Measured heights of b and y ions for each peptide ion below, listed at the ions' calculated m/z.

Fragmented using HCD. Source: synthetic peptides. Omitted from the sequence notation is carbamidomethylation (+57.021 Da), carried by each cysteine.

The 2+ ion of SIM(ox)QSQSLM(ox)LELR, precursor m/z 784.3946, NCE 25
175.119 | 11 = y1
201.123 | 9 = b2
288.203 | 18 = y2
348.159 | 26 = b3
417.246 | 18 = y3
476.217 | 10 = b4
530.330 | 17 = y4
563.249 | 13 = b5
610.819 | 2 = y10^2+
677.365 | 22 = y5
684.336 | 100 = y11^2+
691.308 | 7 = b6
740.879 | 3 = y12^2+
778.340 | 4 = b7
790.449 | 14 = y6
877.481 | 35 = y7
891.424 | 2 = b8
1005.540 | 27 = y8
1038.459 | 4 = b9
1092.572 | 38 = y9
1151.543 | 3 = b10
1220.630 | 30 = y10
1280.586 | 3 = b11
1367.666 | 6 = y11
1393.670 | 2 = b12

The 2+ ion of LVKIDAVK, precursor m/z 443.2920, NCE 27
147.113 | 17 = y1
213.160 | 20 = b2
246.181 | 2 = y2
317.218 | 10 = y3
337.216 | 33 = y6^2+
341.255 | 2 = b3
386.750 | 20 = y7^2+
432.245 | 9 = y4
454.339 | 3 = b4
545.329 | 30 = y5
569.366 | 5 = b5
640.403 | 7 = b6
673.424 | 100 = y6
739.471 | 5 = b7
772.493 | 16 = y7

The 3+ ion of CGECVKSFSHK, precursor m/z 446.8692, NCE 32
147.113 | 86 = y1
218.059 | 19 = b2
284.172 | 28 = y2
347.102 | 47 = b3
367.203 | 17 = y6^2+
371.204 | 30 = y3
416.737 | 18 = y7^2+
496.753 | 39 = y8^2+
507.133 | 17 = b4
518.272 | 20 = y4
561.274 | 18 = y9^2+
589.785 | 59 = y10^2+
605.304 | 100 = y5
733.399 | 29 = y6
832.468 | 16 = y7

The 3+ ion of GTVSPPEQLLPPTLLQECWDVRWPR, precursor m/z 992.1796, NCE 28
345.177 | 10 = b4
357.214 | 13 = y5^2+
442.230 | 3 = b5
713.421 | 10 = y5
928.467 | 3 = y14^2+
976.994 | 100 = y15^2+
1033.536 | 27 = y16^2+
1090.078 | 23 = y17^2+
1154.107 | 13 = y18^2+
1218.628 | 10 = y19^2+
1267.155 | 47 = y20^2+
1315.681 | 43 = y21^2+
1359.197 | 7 = y22^2+

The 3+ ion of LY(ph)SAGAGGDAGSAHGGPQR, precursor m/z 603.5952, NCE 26
175.119 | 2 = y1
326.170 | 5 = y6^2+
357.121 | 52 = b2
361.688 | 2 = y7^2+
400.230 | 2 = y3
405.204 | 2 = y8^2+
433.715 | 4 = y9^2+
444.153 | 16 = b3
457.252 | 3 = y4
469.234 | 19 = y10^2+
514.273 | 13 = y5
515.190 | 14 = b4
526.747 | 2 = y11^2+
555.258 | 8 = y12^2+
572.212 | 4 = b5
583.768 | 47 = y13^2+
619.287 | 24 = y14^2+
643.249 | 6 = b6
647.798 | 75 = y15^2+
651.332 | 9 = y6
683.316 | 28 = y16^2+
700.270 | 1 = b7
722.369 | 4 = y7
726.832 | 100 = y17^2+
809.401 | 2 = y8
848.347 | 21 = y18^2+
866.423 | 6 = y9
872.319 | 4 = b9
937.460 | 3 = y10
1166.530 | 1 = y13

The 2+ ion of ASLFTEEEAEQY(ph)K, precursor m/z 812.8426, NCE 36
147.113 | 64 = y1
159.076 | 11 = b2
272.160 | 13 = b3
390.142 | 100 = y2
518.201 | 42 = y3
647.244 | 12 = y4
718.281 | 43 = y5
847.323 | 25 = y6
976.366 | 13 = y7
1105.409 | 16 = y8
1206.456 | 60 = y9
1353.525 | 13 = y10

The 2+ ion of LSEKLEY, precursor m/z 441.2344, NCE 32
182.081 | 62 = y1
201.123 | 25 = b2
311.124 | 4 = y2
330.166 | 2 = b3
424.208 | 5 = y3
458.261 | 100 = b4
552.303 | 35 = y4
571.345 | 10 = b5
681.345 | 22 = y5
700.388 | 12 = b6
768.377 | 65 = y6